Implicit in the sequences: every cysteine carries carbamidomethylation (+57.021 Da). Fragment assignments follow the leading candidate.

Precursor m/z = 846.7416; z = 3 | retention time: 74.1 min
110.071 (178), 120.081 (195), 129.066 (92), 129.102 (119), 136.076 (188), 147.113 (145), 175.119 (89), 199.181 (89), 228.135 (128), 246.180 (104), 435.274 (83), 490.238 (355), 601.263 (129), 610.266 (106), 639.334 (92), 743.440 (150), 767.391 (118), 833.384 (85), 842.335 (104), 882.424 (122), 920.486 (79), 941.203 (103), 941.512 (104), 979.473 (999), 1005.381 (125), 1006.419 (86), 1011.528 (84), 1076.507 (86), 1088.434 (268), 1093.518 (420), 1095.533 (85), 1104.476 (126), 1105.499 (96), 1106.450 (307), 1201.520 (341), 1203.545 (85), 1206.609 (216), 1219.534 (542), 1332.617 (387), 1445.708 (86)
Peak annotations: y(1) +K 147.113, y(2) +V 246.180, y(5) +TYE 639.334, y(6) +Q 767.391, y(7) +D 882.424, y(8) +P 979.473, y(8)^2 490.238, y(9) +N 1093.518, y(10) +L 1206.609, b(7) 842.335, b(8) +Y 1005.381, b(9) +T 1106.450, b(10) +L 1219.534, b(10)^2 610.266, b(11) +I 1332.617, b(12) +L 1445.708, y(1)-18 129.102, y(9)-17 1076.507, b(9)-18 1088.434, b(10)-18 1201.520, b(10)-18^2 601.263, int. LN 228.135, immonium H 110.071, immonium Y 136.076
Proposed peptide: DDELTHMYTLILNPDQTYEVK
Probability: 0.99
Modifications: none | Monoisotopic mass: 2537.1996 Da | Error: +1.3 ppm | Cleavages seen: 12 of 20 | Order not shown by the fragments: D1-M7, T17-E19

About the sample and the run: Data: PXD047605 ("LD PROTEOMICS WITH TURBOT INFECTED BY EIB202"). Origin (species): Scophthalmus maximus. Sample conditions: material: liver lipid droplets; time: 48 hours post-injection; treatment: PBS injection (control). Proteins were subjected to digestion with trypsin. Which instrument and fragmentation? Q Exactive HF and HCD.